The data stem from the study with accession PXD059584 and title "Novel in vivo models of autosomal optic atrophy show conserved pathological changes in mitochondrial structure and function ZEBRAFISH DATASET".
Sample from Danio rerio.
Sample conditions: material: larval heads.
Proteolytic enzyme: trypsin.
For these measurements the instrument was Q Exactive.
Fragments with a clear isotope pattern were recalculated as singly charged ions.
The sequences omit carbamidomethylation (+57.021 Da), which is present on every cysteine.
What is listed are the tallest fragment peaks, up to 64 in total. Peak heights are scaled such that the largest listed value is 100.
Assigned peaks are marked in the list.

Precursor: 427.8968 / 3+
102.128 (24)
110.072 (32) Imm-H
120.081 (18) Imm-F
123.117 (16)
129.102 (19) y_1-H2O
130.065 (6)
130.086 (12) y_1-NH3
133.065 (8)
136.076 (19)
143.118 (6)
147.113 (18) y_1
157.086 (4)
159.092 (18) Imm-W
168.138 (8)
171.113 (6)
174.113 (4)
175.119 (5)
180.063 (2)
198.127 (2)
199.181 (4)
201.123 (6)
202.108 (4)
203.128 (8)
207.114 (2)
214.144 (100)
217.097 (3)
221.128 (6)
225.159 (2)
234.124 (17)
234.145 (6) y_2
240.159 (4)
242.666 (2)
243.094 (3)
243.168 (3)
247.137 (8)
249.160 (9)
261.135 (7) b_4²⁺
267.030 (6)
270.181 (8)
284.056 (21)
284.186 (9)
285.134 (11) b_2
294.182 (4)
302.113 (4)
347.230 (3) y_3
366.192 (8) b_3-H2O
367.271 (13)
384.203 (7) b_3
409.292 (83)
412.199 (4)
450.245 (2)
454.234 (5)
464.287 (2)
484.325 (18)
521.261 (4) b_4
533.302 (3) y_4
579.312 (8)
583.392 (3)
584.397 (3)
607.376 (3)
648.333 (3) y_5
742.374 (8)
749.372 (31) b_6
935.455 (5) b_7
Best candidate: HFVHLDWLSK, 0.99
Modifications: none
Formula: C62H88N16O14
Monoisotopic mass: 1280.6666 Da
Precursor mass error: +1.5 ppm
Explained intensity: 29%
Bonds covered: 8 of 9
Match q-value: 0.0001
Precursor neutral mass: 1280.669 Da
Residues the ladder does not order: H1-F2